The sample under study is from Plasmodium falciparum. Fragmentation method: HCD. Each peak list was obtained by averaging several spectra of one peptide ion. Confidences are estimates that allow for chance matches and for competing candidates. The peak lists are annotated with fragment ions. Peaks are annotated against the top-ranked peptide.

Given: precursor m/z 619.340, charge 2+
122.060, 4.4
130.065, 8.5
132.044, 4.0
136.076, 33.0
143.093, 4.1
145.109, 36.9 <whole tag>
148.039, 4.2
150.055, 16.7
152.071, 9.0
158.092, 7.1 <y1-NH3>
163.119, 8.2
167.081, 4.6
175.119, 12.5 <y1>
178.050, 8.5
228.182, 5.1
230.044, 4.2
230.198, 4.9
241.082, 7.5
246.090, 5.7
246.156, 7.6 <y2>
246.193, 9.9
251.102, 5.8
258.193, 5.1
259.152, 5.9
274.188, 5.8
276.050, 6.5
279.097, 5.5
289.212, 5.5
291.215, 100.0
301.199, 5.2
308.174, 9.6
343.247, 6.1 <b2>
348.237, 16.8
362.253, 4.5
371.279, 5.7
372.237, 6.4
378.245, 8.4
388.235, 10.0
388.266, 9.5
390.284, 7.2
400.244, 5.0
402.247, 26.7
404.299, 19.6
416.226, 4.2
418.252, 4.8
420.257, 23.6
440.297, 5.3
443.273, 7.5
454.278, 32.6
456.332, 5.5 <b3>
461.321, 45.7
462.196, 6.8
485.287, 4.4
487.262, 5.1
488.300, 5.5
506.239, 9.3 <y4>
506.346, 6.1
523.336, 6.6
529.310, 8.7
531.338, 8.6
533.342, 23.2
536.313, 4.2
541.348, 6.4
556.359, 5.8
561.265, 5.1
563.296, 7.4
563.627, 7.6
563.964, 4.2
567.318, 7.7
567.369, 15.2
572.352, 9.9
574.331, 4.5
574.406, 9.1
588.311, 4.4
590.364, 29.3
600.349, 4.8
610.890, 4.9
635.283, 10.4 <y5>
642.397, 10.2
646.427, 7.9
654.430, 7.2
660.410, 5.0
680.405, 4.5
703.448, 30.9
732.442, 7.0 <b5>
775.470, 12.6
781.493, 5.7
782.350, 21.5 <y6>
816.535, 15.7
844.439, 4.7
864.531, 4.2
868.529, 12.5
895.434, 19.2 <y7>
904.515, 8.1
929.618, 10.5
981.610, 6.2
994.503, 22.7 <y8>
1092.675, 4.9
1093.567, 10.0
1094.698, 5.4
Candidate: [iTRAQ4plex]-VVLFEMEAR, high
Modifications: an iTRAQ 4-plex tag on the N-terminus; Chemical formula: C53[13C]3H92N13[15N]O15S; Calculated mass: 1236.6658 Da; Share of listed intensity explained: 15%; Backbone bonds with an ion: 7 of 8; Stretches of unproven order: M6-E7